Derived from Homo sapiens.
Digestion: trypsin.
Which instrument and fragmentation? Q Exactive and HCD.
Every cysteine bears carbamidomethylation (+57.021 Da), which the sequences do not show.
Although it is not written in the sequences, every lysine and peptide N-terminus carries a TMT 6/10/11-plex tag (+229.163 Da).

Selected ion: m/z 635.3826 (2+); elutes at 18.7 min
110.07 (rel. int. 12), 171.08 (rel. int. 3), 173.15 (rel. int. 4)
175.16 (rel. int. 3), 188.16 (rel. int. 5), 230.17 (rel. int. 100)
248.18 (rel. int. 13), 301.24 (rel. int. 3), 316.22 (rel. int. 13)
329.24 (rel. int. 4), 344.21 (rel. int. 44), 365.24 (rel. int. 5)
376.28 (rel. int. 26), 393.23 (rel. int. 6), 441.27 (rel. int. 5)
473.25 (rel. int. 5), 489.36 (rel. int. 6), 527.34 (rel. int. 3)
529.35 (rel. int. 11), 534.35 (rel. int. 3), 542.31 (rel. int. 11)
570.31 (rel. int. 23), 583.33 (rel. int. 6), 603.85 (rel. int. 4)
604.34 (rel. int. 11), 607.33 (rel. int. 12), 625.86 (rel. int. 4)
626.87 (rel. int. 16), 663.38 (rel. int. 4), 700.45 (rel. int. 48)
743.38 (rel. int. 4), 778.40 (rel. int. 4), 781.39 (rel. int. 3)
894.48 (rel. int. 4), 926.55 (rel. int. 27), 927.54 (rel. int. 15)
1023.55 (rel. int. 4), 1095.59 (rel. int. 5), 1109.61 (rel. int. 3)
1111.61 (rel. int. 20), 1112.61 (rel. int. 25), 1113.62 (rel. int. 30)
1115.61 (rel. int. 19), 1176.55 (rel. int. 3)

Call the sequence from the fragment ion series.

Charge 2+ and m/z 635.3826 put the neutral mass of the precursor at 1268.751 Da.

Stepping through the y ions from the C-terminus, beginning from water plus a proton (19.018):
y1 376.28: +357.26 = K(+229.16)
y2 489.36: +113.08 = L/I
y4 700.45: +211.09 = possibly N + P (order not shown)
y6 926.55: +226.10 = possibly E + P (order not shown)
Gap from the last y ion to MH+: 343.21 = N with the terminal +229.16

b ions, from the N-terminus, starting at a proton (1.007):
b1 344.21: +343.20 = N with the terminal +229.16
b2 441.27: +97.06 = P
b3 570.31: +129.04 = E
b? 894.48: +324.17 = an open gap
From the last b ion to the whole peptide (MH+, less water): 357.27 = K(+229.16)

So far the sequence reads NPE<gap 211.09>LK, with masses in place of the unread parts. I and L are not distinguished.

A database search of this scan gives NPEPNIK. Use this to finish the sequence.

PN weighs 211.096, for the gap of 211.09.
The peptide's calculated mass is 1268.749 Da.

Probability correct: 95%
Annotation: 230.17 whole tag | 316.22 a1 | 344.21 b1 | 376.28 y1 | 441.27 b2 | 489.36 y2 | 542.31 a3 | 570.31 b3 | 626.87 prec-NH3²⁺ | 700.45 y4 | 894.48 b6 | 926.55 y6